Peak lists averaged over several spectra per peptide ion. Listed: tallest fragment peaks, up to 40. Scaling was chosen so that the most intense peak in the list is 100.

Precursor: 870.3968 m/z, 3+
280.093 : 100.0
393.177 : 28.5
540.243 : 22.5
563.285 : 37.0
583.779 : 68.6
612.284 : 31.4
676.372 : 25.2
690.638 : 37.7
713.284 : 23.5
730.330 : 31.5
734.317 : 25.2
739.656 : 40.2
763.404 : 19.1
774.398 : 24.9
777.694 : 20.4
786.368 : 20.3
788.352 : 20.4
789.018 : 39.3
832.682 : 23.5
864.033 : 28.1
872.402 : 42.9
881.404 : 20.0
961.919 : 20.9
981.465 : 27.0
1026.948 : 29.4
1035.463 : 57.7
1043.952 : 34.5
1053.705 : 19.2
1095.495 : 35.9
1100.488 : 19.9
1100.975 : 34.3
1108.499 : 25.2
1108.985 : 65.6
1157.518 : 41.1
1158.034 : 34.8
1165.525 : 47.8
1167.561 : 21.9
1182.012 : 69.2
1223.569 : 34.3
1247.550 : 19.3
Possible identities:
#1 HTAPGVLSM[+15.9949]ANAGPNTN[+0.9840]GSQFFIC[+57.0215]T (75%)
#2 HTAPGVLSM[+15.9949]ANAGPN[+0.9840]TNGSQFFIC[+57.0215]T (10%)
#3 another sequence or form (15%)
Ions assigned under the best match: y2 280.093 | y3 393.177 | y4 540.243 | b6 563.285 | b7 676.372 | b8 763.404 | b10 981.465 | b11 1095.495 | b12++ 583.779 | b13 1223.569 | b13++ 612.284 | b20++ 961.919 | b21++ 1035.463 | b22++ 1108.985 | b23++ 1165.525 | b21-NH3++ 1026.948 | b22-NH3++ 1100.488 | b22-NH3++ isotope 1100.975

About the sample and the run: Species: Zea mays. Precursor fragmentation: CID.